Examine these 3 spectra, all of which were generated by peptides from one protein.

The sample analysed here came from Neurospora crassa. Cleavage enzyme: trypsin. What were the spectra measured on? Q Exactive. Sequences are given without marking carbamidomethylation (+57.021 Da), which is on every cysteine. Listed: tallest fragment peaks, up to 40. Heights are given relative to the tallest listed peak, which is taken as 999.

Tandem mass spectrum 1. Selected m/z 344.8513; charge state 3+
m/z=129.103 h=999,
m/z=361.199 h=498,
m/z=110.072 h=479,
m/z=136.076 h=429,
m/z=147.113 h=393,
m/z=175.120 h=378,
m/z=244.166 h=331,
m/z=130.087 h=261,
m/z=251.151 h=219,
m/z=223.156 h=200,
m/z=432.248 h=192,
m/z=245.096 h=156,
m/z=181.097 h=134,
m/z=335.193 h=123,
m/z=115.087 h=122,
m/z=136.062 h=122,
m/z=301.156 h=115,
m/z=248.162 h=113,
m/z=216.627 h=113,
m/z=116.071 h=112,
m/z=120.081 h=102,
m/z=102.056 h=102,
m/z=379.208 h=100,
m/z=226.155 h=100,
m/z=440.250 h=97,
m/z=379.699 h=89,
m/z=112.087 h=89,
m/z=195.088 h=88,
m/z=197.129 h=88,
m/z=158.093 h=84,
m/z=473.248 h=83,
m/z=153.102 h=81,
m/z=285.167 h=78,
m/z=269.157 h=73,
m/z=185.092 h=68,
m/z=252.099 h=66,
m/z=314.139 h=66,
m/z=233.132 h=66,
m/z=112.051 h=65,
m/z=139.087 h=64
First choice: PM[Oxidation]LKDPSTK - 99%
Fragment ions:
m/z=129.103 h=999 label=y1-H2O,
m/z=361.199 h=498 label=none,
m/z=110.072 h=479 label=none,
m/z=136.076 h=429 label=none,
m/z=147.113 h=393 label=y1,
m/z=175.120 h=378 label=none,
m/z=244.166 h=331 label=none,
m/z=130.087 h=261 label=y1-NH3,
m/z=251.151 h=219 label=none,
m/z=223.156 h=200 label=none,
m/z=432.248 h=192 label=y4,
m/z=245.096 h=156 label=b2,
m/z=181.097 h=134 label=b2-CH4SO,
m/z=335.193 h=123 label=y3,
m/z=115.087 h=122 label=none,
m/z=136.062 h=122 label=none,
m/z=301.156 h=115 label=b5++,
m/z=248.162 h=113 label=y2,
m/z=216.627 h=113 label=y4++,
m/z=116.071 h=112 label=y2-NH3++,
m/z=120.081 h=102 label=none,
m/z=102.056 h=102 label=none,
m/z=379.208 h=100 label=none,
m/z=226.155 h=100 label=none,
m/z=440.250 h=97 label=none,
m/z=379.699 h=89 label=none,
m/z=112.087 h=89 label=none,
m/z=195.088 h=88 label=none,
m/z=197.129 h=88 label=none,
m/z=158.093 h=84 label=none,
m/z=473.248 h=83 label=none,
m/z=153.102 h=81 label=none,
m/z=285.167 h=78 label=none,
m/z=269.157 h=73 label=none,
m/z=185.092 h=68 label=none,
m/z=252.099 h=66 label=none,
m/z=314.139 h=66 label=none,
m/z=233.132 h=66 label=none,
m/z=112.051 h=65 label=none,
m/z=139.087 h=64 label=none

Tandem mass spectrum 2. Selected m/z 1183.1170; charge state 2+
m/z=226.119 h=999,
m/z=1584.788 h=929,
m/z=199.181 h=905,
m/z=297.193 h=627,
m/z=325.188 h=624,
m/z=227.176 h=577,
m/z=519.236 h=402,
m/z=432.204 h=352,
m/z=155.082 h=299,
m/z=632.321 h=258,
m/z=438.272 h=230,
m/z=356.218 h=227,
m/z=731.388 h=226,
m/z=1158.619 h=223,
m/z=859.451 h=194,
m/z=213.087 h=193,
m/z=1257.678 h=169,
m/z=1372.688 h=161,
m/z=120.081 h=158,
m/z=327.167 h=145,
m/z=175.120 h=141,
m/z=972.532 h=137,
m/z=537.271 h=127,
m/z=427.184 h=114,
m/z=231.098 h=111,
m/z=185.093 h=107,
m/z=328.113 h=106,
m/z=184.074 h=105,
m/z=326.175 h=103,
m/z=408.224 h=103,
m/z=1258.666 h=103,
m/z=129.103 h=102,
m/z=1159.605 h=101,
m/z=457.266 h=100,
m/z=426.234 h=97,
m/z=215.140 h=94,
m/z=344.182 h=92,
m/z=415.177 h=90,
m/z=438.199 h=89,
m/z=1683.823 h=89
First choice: LIETPGAVPDDVWLQVLSPCR - 99%
Fragment ions:
m/z=226.119 h=999 label=internal PGA,
m/z=1584.788 h=929 label=y13,
m/z=199.181 h=905 label=a2,
m/z=297.193 h=627 label=none,
m/z=325.188 h=624 label=internal PGAV,
m/z=227.176 h=577 label=b2,
m/z=519.236 h=402 label=y4,
m/z=432.204 h=352 label=y3,
m/z=155.082 h=299 label=internal PG,
m/z=632.321 h=258 label=y5,
m/z=438.272 h=230 label=none,
m/z=356.218 h=227 label=b3,
m/z=731.388 h=226 label=y6,
m/z=1158.619 h=223 label=y9,
m/z=859.451 h=194 label=y7,
m/z=213.087 h=193 label=internal PD,
m/z=1257.678 h=169 label=y10,
m/z=1372.688 h=161 label=none,
m/z=120.081 h=158 label=none,
m/z=327.167 h=145 label=internal TPGA,
m/z=175.120 h=141 label=y1,
m/z=972.532 h=137 label=y8,
m/z=537.271 h=127 label=internal PGAVPD,
m/z=427.184 h=114 label=internal VPDD,
m/z=231.098 h=111 label=internal ET,
m/z=185.093 h=107 label=internal SP,
m/z=328.113 h=106 label=internal PDD,
m/z=184.074 h=105 label=none,
m/z=326.175 h=103 label=none,
m/z=408.224 h=103 label=none,
m/z=1258.666 h=103 label=none,
m/z=129.103 h=102 label=none,
m/z=1159.605 h=101 label=none,
m/z=457.266 h=100 label=b4,
m/z=426.234 h=97 label=none,
m/z=215.140 h=94 label=none,
m/z=344.182 h=92 label=internal IET,
m/z=415.177 h=90 label=y3-NH3,
m/z=438.199 h=89 label=none,
m/z=1683.823 h=89 label=none

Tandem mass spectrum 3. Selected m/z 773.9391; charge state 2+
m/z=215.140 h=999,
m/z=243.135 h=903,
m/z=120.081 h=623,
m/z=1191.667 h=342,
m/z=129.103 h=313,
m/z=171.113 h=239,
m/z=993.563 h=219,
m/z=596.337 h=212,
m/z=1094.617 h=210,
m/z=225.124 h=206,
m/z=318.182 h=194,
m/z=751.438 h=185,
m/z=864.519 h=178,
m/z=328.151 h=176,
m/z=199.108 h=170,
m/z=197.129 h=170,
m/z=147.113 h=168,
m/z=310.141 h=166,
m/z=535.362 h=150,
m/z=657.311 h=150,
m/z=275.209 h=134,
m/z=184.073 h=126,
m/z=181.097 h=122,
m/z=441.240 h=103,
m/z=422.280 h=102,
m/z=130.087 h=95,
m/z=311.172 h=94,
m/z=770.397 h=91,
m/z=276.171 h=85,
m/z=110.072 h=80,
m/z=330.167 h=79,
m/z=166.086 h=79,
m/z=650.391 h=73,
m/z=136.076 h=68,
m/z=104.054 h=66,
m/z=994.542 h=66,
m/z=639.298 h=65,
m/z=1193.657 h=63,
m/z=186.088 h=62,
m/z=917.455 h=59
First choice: ELLPTEITDLFKK - 99%
Fragment ions:
m/z=215.140 h=999 label=a2,
m/z=243.135 h=903 label=b2,
m/z=120.081 h=623 label=F immonium,
m/z=1191.667 h=342 label=y10,
m/z=129.103 h=313 label=y1-H2O,
m/z=171.113 h=239 label=internal PT-CO,
m/z=993.563 h=219 label=y8,
m/z=596.337 h=212 label=y10++,
m/z=1094.617 h=210 label=y9,
m/z=225.124 h=206 label=b2-H2O,
m/z=318.182 h=194 label=none,
m/z=751.438 h=185 label=y6,
m/z=864.519 h=178 label=y7,
m/z=328.151 h=176 label=internal PTE,
m/z=199.108 h=170 label=internal PT,
m/z=197.129 h=170 label=none,
m/z=147.113 h=168 label=y1,
m/z=310.141 h=166 label=internal PTE-H2O,
m/z=535.362 h=150 label=y4,
m/z=657.311 h=150 label=internal PTEITD,
m/z=275.209 h=134 label=y2,
m/z=184.073 h=126 label=none,
m/z=181.097 h=122 label=internal PT-H2O,
m/z=441.240 h=103 label=none,
m/z=422.280 h=102 label=y3,
m/z=130.087 h=95 label=y1-NH3,
m/z=311.172 h=94 label=none,
m/z=770.397 h=91 label=none,
m/z=276.171 h=85 label=internal FK,
m/z=110.072 h=80 label=none,
m/z=330.167 h=79 label=internal ITD,
m/z=166.086 h=79 label=none,
m/z=650.391 h=73 label=y5,
m/z=136.076 h=68 label=none,
m/z=104.054 h=66 label=none,
m/z=994.542 h=66 label=none,
m/z=639.298 h=65 label=none,
m/z=1193.657 h=63 label=none,
m/z=186.088 h=62 label=none,
m/z=917.455 h=59 label=none

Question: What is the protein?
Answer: 2-isopropylmalate synthase (leu-4, Q7SFM2).

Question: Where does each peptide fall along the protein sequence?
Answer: PMLKDPSTK (2-10), LIETPGAVPDDVWLQVLSPCR (89-109), ELLPTEITDLFKK (431-443).

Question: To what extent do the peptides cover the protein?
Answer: The peptides include 43 of the 625 residues of the protein (7%).